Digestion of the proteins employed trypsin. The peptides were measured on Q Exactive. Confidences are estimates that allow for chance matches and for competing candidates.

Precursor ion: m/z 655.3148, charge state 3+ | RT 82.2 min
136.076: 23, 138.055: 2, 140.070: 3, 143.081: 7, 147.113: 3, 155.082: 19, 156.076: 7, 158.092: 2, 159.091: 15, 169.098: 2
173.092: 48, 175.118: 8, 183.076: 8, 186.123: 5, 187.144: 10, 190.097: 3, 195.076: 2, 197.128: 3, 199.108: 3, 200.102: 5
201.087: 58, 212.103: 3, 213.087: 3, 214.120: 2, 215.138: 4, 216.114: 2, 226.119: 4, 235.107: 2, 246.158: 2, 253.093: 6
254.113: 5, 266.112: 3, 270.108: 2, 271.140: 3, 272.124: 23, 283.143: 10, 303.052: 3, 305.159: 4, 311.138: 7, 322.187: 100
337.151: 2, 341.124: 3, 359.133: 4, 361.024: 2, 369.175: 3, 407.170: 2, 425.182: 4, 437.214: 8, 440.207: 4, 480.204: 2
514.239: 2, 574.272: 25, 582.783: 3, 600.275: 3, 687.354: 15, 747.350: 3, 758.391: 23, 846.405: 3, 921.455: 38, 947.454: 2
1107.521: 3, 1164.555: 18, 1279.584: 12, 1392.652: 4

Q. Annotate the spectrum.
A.
y(1) 175.118
y(2) 322.187
y(3) 437.214
y(4) 574.272
y(5) 687.354
y(6) 758.391
y(7) 921.455
y(8) 1107.521
y(9) 1164.555
y(9)++ 582.783
y(10) 1279.584
y(11) 1392.652
b(2) 201.087
b(3) 272.124
y(1)-NH3 158.092
y(2)-NH3 305.159
b(2)-H2O 183.076
b(3)-H2O 254.113
a(2) 173.092
internal AA 143.081
internal TL-CO 187.144
internal TL-H2O 197.128
internal AQ 200.102
internal TL 215.138
internal YA 235.107
internal HD 253.093
internal AAQ 271.140
internal DGW 359.133
internal GWY 407.170
immonium Y 136.076
immonium W 159.091

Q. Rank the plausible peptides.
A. {"AEAAQTLDGWYALHDFR": 0.99}

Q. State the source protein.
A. Coproheme decarboxylase (chdC, A0A0B6A7I7), residues 2 to 18.

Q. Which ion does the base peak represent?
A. The annotation at m/z 322.187 is y(2), which stands for the last 2 residues (FR), charge 1+.